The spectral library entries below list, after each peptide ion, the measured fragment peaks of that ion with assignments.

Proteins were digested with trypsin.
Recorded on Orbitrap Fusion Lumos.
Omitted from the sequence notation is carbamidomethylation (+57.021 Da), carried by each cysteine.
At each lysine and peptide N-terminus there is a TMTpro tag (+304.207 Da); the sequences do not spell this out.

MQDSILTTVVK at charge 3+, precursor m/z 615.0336
173.128/4 (int(SI-CO))
185.092/6
197.128/3 (int(LT-H2O))
201.123/2 (int(SI))
215.138/3 (int(LT))
226.813/5
226.829/6
230.169/3
232.176/3
280.165/8
282.660/3
284.161/3
298.175/3
305.214/4 (intact tag)
340.173/6
369.691/4
374.683/12
383.197/2
383.689/11
388.287/3
417.228/4
431.226/12
436.254/16 (b1)
440.231/5
451.319/56 (y1)
496.772/3
538.292/3
547.297/3
549.383/3
550.387/100 (y2)
564.312/10 (b2)
579.809/3
588.816/4
649.455/17 (y3)
679.338/22 (b3)
693.355/8
730.370/1
738.373/3 (a4)
748.360/33 (b4-H2O)
750.501/9 (y4)
766.370/65 (b4)
806.438/6
851.459/10 (a5)
851.552/7 (y5)
852.473/5
852.541/5
861.442/8 (b5-H2O)
879.453/62 (b5)
919.526/2
992.537/10 (b6)
1075.580/3 (b7-H2O)
1158.615/2
1159.615/2
1176.623/3 (b8-H2O)
1177.620/3 (b8-H2O isotope)
Conf.: 0.99